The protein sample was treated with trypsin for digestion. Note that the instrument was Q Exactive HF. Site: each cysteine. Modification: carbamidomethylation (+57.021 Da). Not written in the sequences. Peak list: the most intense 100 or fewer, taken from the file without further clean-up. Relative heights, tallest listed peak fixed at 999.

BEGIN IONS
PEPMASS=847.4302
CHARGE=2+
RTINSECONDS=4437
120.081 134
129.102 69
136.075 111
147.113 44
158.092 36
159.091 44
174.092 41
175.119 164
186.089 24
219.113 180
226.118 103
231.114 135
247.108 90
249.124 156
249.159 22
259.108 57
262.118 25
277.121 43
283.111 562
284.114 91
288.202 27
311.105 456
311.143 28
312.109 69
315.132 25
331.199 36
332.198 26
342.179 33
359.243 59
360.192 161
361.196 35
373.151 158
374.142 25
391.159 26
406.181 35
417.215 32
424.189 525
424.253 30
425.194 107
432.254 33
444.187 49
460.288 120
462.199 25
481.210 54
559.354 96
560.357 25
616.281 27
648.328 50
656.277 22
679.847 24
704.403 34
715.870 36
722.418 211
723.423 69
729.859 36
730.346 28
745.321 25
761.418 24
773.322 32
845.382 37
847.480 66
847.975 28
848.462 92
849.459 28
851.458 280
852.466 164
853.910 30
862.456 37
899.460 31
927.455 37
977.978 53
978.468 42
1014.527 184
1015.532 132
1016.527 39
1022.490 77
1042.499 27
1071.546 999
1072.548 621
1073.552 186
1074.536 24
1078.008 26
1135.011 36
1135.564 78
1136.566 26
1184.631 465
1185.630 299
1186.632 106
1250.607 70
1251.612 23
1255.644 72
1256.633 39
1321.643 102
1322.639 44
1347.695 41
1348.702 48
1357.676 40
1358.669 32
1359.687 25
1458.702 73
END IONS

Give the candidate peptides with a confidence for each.
1. AKM(+15.99)YLGYEYVTAIR, probability 85%
2. something unlisted, probability 15%

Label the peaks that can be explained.
imm(Y) 136.075, y1-NH3 158.092, y1 175.119, y2 288.202, y3 359.243, internal M(+15.99)YL 424.189, internal M(+15.99)YL isotope 425.194, y4 460.288, internal M(+15.99)YLG 481.210, y5 559.354, y5 isotope 560.357, y6-H2O 704.403, y6 722.418, y6 isotope 723.423, y7 851.458, y7 isotope 852.466, y8 1014.527, y8 isotope 1015.532, y8 2nd isotope 1016.527, y9 1071.546, y9 isotope 1072.548, y9 2nd isotope 1073.552, y10 1184.631, y10 isotope 1185.630, y10 2nd isotope 1186.632, y11 1347.695, y11 isotope 1348.702

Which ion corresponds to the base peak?
The peak at m/z 1071.546 is y9: the last 9 residues (GYEYVTAIR), charge 1+.